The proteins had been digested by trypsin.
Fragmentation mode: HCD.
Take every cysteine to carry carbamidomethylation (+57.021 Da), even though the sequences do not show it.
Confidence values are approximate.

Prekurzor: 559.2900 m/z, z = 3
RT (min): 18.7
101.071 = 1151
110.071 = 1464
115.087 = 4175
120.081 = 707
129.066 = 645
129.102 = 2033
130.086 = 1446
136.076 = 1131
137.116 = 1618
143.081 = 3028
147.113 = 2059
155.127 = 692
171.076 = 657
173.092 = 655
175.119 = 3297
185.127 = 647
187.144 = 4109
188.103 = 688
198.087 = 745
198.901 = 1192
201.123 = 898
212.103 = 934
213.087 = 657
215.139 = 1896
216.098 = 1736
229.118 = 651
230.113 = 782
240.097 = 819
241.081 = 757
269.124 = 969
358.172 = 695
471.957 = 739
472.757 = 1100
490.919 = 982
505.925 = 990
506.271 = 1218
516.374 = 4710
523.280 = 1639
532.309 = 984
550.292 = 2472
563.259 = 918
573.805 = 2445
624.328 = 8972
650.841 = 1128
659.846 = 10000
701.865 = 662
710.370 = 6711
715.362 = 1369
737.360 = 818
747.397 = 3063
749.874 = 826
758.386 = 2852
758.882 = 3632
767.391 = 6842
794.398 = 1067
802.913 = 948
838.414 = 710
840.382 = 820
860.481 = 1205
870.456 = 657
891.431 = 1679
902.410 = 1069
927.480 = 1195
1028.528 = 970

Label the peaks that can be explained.
175.119 -> y1 | 506.271 -> y4 | 472.757 -> y8²⁺ | 523.280 -> y9²⁺ | 573.805 -> y10²⁺ | 624.328 -> y11²⁺ | 659.846 -> y12²⁺ | 710.370 -> y13²⁺ | 767.391 -> y14²⁺ | 802.913 -> y15²⁺ | 143.081 -> b2 | 358.172 -> b4 | 870.456 -> y7-NH3 | 927.480 -> y8-NH3 | 1028.528 -> y9-NH3 | 650.841 -> y12-H2O²⁺ | 758.386 -> y14-H2O²⁺ | 758.882 -> y14-NH3²⁺ | 794.398 -> y15-NH3²⁺ | 240.097 -> b3-NH3 | 115.087 -> a2 | 173.092 -> internal TA | 188.103 -> internal NT-CO | 198.087 -> internal NT-H2O | 216.098 -> internal NT | 101.071 -> imm. Q | 120.081 -> imm. F

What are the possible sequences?
#1 AANTATTTGPRQPFSR - very strong

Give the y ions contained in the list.
y1, y4, y8, y9, y10, y11, y12, y13, y14 and y15.